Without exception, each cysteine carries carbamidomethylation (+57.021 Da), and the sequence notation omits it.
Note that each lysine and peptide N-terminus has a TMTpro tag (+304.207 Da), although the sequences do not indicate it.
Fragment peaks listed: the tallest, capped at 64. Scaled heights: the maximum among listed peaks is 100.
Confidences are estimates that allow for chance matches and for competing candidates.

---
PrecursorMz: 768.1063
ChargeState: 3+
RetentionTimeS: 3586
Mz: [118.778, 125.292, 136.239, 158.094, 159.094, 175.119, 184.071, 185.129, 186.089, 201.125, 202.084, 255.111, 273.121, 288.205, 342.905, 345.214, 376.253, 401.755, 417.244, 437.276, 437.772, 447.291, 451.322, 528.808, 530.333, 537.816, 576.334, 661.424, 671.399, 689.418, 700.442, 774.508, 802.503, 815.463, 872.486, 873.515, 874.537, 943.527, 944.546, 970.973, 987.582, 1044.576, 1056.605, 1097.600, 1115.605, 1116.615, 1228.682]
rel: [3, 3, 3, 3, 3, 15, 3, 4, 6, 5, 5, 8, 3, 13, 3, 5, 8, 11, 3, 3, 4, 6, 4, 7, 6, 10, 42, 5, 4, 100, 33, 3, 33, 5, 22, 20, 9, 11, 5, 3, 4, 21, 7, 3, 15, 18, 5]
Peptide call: AAELIANSLATAGDGLIELR
Confidence in the match: secure, 99%
Also possible: none close
Mods: only the fixed ones; Formula: C94[13C]7H173N25[15N]2O33; Error: +4.6 ppm; Intensity explained: 81%; Bonds covered: 17 of 19; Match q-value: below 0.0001; Observed mass: 2301.297 Da; Residues the ladder does not order: A6-N7, G15-L16
Assigned peaks: 175.119 is y1 | 288.205 is y2 | 417.244 is y3 | 530.333 is y4 | 700.442 is y6 | 815.463 is y7 | 872.486 is y8 | 943.527 is y9 | 1044.576 is y10 | 1115.605 is y11 | 1228.682 is y12 | 376.253 is b1 | 447.291 is b2 | 576.334 is b3 | 689.418 is b4 | 802.503 is b5 | 987.582 is b7 | 158.094 is y1-NH3 | 1097.600 is y11-H2O | 671.399 is b4-H2O | 1056.605 is b8-H2O | 661.424 is a4 | 774.508 is a5 | 184.071 is internal-NS-H2O | 185.129 is internal-IA | 186.089 is internal-AN | 201.125 is internal-SL | 202.084 is internal-NS | 255.111 is internal-ANS-H2O | 273.121 is internal-ANS | 1116.615 is y11 M+1

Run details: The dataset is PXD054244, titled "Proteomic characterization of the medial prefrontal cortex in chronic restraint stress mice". This one is from Mus musculus. Sample conditions: material: medial prefrontal cortex. The sample was digested using trypsin. Acquired on Orbitrap Fusion Lumos.